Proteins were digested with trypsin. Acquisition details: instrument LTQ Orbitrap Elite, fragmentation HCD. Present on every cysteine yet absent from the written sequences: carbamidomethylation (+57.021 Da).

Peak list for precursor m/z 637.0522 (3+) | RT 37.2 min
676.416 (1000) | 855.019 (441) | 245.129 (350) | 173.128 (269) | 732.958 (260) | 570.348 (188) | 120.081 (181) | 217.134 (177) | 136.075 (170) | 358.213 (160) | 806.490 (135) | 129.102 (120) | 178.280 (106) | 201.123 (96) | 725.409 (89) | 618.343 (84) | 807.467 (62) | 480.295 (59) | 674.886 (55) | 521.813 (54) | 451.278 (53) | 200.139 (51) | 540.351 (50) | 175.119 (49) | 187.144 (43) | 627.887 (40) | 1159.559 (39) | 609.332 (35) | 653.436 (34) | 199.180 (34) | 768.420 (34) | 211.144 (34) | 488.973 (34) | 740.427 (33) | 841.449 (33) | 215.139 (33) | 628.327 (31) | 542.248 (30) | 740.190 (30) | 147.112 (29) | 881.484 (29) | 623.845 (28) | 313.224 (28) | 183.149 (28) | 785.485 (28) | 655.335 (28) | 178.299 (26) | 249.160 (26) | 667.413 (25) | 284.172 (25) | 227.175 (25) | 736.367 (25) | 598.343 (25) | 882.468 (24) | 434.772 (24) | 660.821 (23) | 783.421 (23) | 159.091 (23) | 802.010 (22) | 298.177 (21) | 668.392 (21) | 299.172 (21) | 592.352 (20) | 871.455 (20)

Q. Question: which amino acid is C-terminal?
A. Arginine, written R.

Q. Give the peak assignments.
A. 175.119 (y1), 785.485 (y6), 521.813 (y9²⁺), 627.887 (y11²⁺), 676.416 (y12²⁺), 732.958 (y13²⁺), 806.490 (y14²⁺), 855.019 (y15²⁺), 570.348 (y15³⁺), 201.123 (b2), 298.177 (b3), 667.413 (y12-H2O²⁺), 173.128 (a2), 183.149 (int(LP-CO)), 211.144 (int(LP)), 217.134 (int(PF-CO)), 245.129 (int(PF)), 358.213 (int(LPF)), 120.081 (F immonium)

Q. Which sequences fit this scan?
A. SLPFLPLVGSLPFLPRR
Reliability: 99%